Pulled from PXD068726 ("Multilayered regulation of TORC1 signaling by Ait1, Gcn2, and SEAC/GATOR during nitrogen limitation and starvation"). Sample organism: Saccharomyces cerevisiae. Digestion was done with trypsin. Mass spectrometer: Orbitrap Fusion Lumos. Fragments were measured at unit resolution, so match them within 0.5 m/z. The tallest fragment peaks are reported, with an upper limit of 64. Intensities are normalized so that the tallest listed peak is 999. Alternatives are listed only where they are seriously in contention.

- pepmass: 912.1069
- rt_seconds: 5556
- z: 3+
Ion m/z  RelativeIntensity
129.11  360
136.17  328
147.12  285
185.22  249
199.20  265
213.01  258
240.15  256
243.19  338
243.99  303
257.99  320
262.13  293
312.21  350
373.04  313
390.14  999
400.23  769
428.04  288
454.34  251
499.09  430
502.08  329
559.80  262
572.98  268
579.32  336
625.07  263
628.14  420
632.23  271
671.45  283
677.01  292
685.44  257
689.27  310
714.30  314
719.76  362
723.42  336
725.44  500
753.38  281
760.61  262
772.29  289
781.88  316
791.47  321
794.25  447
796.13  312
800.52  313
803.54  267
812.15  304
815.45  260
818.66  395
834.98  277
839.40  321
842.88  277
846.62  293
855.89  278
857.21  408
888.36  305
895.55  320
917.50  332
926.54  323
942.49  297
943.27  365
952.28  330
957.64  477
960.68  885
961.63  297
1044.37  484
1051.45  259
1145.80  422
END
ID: FNQIPSQPPTSASSFTSTNNNNPQR, probability 90%
Mods: none | Formula: C115H176N36O42 | Calculated mass: 2733.2743 Da | Mass error: +9.0 ppm | Share of listed intensity explained: 21% | Cleavages seen: 7 of 24 | Protein match: Transcriptional regulatory protein UME6 (UME6, P39001) | Location: 418-442 | Protein's organism: Saccharomyces cerevisiae | Order taken from the database: F1-N2, I4-Q7, P8-T16, T18-N20, P23-R25
Ions assigned: 262.13 b2, 390.14 b3, 400.23 y3, 628.14 y5, 815.45 b7, 957.64 y8, 960.68 y18 2+, 1044.37 y9